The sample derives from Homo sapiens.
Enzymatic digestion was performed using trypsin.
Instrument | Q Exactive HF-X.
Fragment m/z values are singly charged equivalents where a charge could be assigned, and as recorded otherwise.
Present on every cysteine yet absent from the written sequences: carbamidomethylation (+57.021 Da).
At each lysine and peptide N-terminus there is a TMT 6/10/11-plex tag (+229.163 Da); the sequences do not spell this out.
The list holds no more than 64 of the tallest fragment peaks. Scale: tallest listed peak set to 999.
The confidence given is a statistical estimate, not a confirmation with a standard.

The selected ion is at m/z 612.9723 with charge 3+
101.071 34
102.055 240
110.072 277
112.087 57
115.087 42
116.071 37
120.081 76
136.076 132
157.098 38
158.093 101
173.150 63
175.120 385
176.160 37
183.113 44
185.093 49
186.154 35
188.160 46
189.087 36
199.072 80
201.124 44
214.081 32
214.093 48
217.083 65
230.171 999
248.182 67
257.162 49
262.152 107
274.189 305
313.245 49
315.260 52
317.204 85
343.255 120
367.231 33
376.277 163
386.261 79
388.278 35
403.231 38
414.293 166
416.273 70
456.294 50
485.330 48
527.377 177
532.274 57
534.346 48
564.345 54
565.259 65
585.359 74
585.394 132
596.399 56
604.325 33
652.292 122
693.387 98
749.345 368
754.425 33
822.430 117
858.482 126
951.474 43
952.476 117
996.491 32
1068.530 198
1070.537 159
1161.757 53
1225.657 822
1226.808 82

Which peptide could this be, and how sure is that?
LALSEDTEPSSSESR
Confidence: 99%

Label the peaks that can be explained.
230.171 is tag ion | 175.120 is y1 | 749.345 is y7 | 102.055 is imm(E) | 527.377 is b3 | 414.293 is b2 | 858.482 is b6 | 652.292 is y6 | 343.255 is b1 | 262.152 is y2 | 158.093 is y1-NH3 | 565.259 is y5 | 112.087 is imm(R-NH3) | 596.399 is b4-H2O | 315.260 is a1

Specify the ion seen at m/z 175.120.
Assignment for m/z 175.120: y1, i.e. the last residue (R), charge 1+.